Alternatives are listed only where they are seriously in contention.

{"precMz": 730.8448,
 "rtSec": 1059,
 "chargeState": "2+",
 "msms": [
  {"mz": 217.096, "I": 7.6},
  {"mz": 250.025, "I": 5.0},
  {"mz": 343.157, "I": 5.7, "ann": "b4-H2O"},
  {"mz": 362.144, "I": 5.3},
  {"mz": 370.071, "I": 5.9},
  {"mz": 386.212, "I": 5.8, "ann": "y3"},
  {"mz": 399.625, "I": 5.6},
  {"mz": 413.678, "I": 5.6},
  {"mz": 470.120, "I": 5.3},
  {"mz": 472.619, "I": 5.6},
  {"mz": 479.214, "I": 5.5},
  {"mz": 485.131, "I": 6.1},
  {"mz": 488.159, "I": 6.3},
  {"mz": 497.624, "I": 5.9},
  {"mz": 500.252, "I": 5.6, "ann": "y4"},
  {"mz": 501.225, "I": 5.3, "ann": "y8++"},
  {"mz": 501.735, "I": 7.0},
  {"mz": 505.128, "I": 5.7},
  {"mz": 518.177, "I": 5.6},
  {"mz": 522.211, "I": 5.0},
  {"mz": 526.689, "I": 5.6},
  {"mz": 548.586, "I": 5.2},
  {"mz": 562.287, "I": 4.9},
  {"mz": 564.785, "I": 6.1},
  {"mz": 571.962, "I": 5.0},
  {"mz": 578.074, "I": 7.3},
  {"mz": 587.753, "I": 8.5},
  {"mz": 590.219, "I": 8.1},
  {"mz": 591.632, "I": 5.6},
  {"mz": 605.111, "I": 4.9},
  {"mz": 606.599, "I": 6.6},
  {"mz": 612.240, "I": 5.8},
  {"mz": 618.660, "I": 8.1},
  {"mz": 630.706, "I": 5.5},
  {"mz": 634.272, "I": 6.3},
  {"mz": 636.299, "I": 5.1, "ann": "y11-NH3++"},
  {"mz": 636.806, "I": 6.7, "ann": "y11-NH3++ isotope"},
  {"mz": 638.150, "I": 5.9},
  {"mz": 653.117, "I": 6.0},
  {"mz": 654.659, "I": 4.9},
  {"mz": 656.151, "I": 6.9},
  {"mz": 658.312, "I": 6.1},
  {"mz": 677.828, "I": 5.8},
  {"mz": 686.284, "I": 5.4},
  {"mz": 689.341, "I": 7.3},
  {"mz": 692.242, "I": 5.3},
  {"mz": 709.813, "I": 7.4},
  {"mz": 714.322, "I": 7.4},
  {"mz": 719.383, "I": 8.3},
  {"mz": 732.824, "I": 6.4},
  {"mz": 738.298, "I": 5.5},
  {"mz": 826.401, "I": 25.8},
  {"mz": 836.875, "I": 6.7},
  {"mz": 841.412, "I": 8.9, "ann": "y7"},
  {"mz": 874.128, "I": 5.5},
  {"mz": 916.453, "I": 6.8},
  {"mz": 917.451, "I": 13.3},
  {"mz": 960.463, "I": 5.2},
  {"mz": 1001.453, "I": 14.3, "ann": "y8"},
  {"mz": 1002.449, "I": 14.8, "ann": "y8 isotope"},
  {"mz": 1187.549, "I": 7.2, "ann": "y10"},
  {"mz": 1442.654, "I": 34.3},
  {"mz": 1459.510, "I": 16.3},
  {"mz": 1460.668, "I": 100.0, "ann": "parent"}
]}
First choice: TATSVC(cam)NNINNPR [0.90]
PTMs: carbamidomethylation on C6; Mass error: -6.0 ppm; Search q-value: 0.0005; Neutral mass: 1459.675 Da

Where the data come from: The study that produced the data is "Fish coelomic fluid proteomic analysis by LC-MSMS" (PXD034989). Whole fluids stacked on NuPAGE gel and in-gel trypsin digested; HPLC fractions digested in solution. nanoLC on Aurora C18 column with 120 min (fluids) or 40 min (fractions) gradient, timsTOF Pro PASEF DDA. Digest: trypsin. Analysis was carried out on timsTOF Pro.